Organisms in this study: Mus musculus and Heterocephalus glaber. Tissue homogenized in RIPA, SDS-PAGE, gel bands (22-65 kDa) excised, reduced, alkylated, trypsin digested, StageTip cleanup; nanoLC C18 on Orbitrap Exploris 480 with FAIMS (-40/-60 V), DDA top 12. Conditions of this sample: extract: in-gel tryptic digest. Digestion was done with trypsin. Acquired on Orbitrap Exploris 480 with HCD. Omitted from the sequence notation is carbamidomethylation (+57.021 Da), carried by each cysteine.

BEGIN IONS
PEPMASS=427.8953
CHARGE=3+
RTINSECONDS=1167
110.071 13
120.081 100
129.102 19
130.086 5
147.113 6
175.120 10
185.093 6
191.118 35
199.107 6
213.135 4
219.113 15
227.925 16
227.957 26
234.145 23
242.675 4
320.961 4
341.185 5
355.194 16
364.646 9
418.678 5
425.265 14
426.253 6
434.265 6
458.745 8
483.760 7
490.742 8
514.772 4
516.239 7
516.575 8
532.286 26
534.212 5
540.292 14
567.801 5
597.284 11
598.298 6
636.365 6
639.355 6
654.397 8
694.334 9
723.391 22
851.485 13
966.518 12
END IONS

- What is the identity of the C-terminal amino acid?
  Residue: lysine (K).

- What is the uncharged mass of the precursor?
  1280.664 Da, which is the difference m/z − 1.00728 multiplied by 3.

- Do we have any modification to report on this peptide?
  Yes, it has deamidation on N4.

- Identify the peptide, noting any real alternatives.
  1. FAPN[Deamidated]KSTTSISK (prob. 0.99)

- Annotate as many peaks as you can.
    120.081 imm. F
  129.102 y1-H2O
  130.086 y1-NH3
  147.113 y1
  191.118 a2
  219.113 b2
  234.145 y2
  341.185 internal-PN[Deamidated]K
  355.194 y10+++
  426.253 y8++
  434.265 y4
  483.760 y9++
  532.286 y10++
  567.801 y11++
  636.365 y6
  723.391 y7
  851.485 y8
  966.518 y9